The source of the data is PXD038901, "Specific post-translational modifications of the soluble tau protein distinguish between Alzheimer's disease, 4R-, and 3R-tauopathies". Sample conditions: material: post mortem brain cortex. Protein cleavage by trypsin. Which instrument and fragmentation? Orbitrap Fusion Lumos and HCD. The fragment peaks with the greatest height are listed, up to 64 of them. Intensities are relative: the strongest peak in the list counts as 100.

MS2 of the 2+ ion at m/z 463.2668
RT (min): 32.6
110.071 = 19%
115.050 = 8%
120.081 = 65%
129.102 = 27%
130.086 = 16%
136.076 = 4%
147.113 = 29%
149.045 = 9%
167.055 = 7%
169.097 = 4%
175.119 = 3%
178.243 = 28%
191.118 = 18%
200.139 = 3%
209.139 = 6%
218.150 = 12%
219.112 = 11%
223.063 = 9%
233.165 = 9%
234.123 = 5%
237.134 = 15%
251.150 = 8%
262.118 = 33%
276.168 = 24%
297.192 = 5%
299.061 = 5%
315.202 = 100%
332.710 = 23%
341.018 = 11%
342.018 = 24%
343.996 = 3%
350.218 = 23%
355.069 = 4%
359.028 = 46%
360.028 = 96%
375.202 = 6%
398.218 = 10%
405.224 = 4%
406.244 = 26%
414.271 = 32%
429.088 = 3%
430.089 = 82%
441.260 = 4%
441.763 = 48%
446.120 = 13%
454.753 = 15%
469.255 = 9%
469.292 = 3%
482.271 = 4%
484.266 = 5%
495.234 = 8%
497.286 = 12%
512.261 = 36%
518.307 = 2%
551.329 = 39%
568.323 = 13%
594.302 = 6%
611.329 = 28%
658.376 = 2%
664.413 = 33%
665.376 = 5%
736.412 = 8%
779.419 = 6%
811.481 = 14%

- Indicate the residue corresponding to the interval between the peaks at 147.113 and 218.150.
  Gap: 71.037 | Match: alanine (A) | Residue mass: 71.037

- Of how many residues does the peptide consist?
  It contains 8 residues.

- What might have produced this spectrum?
  (+43.01)-AFLHVPAK
Estimated probability: 85%
Other possibilities: other (15%)

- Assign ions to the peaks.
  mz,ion
110.071,H immonium
115.050,b1
120.081,F immonium
129.102,y1-H2O
130.086,y1-NH3
147.113,y1
169.097,int PA
200.139,y2-H2O
209.139,int HV-CO
218.150,y2
234.123,a2
237.134,int HV
251.150,int LH
262.118,b2
276.168,y5++
297.192,y3-H2O
315.202,y3
332.710,y6++
350.218,int LHV
375.202,b3
398.218,int FLH
405.224,int HVPA
406.244,y7++
414.271,y4
454.753,p-NH3++
484.266,a4
497.286,int FLHV
512.261,b4
551.329,y5
611.329,b5
664.413,y6
779.419,b7
811.481,y7

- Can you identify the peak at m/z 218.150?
  m/z 218.150 is labelled y2, which refers to the last 2 residues (AK), charge 1+.